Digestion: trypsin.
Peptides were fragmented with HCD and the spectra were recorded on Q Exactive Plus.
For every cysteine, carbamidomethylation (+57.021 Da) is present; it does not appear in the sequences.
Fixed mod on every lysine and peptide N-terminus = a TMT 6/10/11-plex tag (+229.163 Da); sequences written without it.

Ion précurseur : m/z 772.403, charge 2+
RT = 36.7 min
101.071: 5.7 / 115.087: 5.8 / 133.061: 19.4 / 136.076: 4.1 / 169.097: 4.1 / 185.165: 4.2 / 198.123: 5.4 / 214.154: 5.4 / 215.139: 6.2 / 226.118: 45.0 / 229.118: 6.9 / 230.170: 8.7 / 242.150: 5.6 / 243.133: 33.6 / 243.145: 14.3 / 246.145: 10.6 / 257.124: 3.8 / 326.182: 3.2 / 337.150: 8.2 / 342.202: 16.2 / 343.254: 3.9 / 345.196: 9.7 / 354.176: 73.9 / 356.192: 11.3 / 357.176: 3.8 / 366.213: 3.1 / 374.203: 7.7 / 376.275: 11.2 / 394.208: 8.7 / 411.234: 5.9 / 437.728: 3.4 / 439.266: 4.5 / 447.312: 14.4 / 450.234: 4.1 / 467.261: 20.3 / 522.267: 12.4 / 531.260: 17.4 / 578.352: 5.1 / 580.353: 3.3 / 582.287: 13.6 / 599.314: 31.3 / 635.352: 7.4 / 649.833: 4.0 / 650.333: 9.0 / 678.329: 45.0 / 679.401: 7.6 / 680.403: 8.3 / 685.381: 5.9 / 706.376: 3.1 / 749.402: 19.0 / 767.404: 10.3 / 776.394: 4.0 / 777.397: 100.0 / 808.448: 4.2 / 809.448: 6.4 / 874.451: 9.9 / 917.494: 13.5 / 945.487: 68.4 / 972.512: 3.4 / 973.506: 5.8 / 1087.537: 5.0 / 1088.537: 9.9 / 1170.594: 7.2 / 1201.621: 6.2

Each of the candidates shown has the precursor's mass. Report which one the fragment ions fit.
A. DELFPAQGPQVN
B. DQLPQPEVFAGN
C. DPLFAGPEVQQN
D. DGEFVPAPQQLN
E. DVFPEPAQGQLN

Option: D; peptide: DGEFVPAPQQLN. Ion types: b and y; matched: 2 for A, 2 for B, 2 for C, 12 for D and 5 for E.

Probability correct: 99%
Explained peaks: 777.397 -> b(5); 354.176 -> internal-PQQ; 945.487 -> b(7); 226.118 -> internal-PQ; 678.329 -> b(4); 599.314 -> y(5); 467.261 -> internal-PQQL; 133.061 -> y(1); 749.402 -> a(5); 531.260 -> b(3); 582.287 -> y(5)-NH3; 917.494 -> a(7); 522.267 -> internal-PAPQQ; 356.192 -> y(3)-H2O; 246.145 -> y(2); 767.404 -> y(7); 874.451 -> b(6); 345.196 -> b(1); 650.333 -> a(4); 230.170 -> tag ion; 394.208 -> internal-PAPQ; 374.203 -> y(3); 635.352 -> internal-PAPQQL; 1170.594 -> b(9); 229.118 -> y(2)-NH3; 101.071 -> Imm-Q; 242.150 -> internal-QL; 214.154 -> internal-QL-CO; 198.123 -> internal-PQ-CO; 169.097 -> internal-PA; 257.124 -> internal-QQ; 357.176 -> y(3)-NH3